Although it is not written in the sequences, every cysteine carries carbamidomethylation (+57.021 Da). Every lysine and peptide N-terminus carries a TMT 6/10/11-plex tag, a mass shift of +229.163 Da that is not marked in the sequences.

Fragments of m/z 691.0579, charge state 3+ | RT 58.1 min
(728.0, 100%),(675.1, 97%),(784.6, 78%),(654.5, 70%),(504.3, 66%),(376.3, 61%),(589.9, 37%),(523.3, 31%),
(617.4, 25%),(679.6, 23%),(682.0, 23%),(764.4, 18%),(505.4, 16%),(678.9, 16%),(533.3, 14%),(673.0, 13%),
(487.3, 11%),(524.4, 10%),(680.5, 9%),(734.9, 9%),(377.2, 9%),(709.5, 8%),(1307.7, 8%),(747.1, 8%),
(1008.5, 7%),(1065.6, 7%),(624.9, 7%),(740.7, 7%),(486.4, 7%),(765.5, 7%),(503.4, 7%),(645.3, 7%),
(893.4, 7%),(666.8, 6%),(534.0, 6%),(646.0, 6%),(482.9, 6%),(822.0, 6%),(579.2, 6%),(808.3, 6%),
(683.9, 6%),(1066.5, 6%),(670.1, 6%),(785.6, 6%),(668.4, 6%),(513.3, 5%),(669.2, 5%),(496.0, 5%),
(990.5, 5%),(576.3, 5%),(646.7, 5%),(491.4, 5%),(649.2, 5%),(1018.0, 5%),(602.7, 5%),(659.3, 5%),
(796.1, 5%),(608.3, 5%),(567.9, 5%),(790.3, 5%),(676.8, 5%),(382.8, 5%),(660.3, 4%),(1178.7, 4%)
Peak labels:
376.3 → y1
504.3 → y2
617.4 → y3
764.4 → y4
382.8 → y4(2+)
747.1 → y10(2+)
1065.6 → b7
533.3 → b7(2+)
1178.7 → b8
589.9 → b8(2+)
1307.7 → b9
654.5 → b9(2+)
728.0 → b10(2+)
784.6 → b11(2+)
486.4 → y2-18
487.3 → y2-17
377.2 → y1+i
505.4 → y2+i
765.5 → y4+i
1066.5 → b7+i
Leading candidate: TTFTQQEIEFLQK
Conf.: probable
Elemental formula: C89[13C]8H153N19[15N]2O28 | Explained intensity: 56% | From protein: Arf-GAP domain and FG repeat-containing protein 1 (AGFG1, P52594) | Organism: Homo sapiens | Stretches of unproven order: T1-F3, T4-E7

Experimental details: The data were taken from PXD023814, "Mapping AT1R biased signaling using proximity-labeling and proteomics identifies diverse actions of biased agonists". Sampled organism(s): Homo sapiens. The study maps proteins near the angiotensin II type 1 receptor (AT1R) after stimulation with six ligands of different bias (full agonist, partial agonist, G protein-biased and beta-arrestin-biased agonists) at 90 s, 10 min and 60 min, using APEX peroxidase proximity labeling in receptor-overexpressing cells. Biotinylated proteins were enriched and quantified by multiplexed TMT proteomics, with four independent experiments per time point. The proteins were cleaved with trypsin. Which fragmentation method? CID. Fragments were measured at unit resolution, so match them within 0.5 m/z.